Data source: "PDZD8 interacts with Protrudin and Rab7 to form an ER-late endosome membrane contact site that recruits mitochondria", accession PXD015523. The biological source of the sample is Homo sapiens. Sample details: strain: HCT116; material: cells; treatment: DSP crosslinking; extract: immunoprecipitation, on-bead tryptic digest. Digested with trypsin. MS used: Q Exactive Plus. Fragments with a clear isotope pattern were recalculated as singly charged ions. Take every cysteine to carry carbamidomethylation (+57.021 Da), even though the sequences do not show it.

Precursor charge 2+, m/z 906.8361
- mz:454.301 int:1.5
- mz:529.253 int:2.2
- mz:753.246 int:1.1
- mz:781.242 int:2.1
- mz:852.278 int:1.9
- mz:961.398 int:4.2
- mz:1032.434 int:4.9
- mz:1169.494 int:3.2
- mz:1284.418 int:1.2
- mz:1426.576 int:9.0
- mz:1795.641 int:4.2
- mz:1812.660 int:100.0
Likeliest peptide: CEN[Ammonia-loss]PCHAGSCQPCPR
Estimated confidence: tentative
Peaks accounted for:
y(4) 529.253
y(8) 961.398
y(9) 1032.434
y(10) 1169.494
y(12) 1426.576
b(6) 781.242
b(7) 852.278
b(11) 1284.418
a(6) 753.246
parent 1812.660